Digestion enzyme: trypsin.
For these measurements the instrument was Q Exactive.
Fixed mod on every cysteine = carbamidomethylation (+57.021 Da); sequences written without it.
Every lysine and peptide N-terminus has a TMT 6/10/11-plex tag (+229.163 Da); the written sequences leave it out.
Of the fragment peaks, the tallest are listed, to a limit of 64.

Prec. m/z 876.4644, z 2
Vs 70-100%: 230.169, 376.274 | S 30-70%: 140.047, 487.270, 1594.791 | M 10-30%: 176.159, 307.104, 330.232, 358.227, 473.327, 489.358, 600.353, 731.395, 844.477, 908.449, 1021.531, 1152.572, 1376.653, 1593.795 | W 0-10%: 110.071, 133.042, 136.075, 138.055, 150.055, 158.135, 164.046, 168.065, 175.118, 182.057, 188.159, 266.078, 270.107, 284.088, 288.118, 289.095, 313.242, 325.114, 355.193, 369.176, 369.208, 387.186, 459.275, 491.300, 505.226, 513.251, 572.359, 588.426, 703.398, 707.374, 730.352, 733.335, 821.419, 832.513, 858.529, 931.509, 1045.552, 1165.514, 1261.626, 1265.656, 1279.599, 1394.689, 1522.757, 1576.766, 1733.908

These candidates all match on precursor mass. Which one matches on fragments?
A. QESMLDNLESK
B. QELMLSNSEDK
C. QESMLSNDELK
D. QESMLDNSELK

B
The matched b and y ions number 6 for A, 18 for B, 7 for C and 7 for D.

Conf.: very strong
What each peak is: y(1) +K at 376.274, y(2) +D at 491.300, y(4) +SE at 707.374, y(5) +N at 821.419, y(6) +S at 908.449, y(7) +L at 1021.531, y(8) +M at 1152.572, y(9) +L at 1265.656, y(10) +E at 1394.689, b(1) +Q at 358.227, b(2) +E at 487.270, b(3) +L at 600.353, b(4) +M at 731.395, b(5) +L at 844.477, b(6) +S at 931.509, b(7) +N at 1045.552, b(9) +SE at 1261.626, b(10) +D at 1376.653, a(1) at 330.232, a(2) at 459.275, a(3) at 572.359, a(4) at 703.398, cleaved tag at 230.169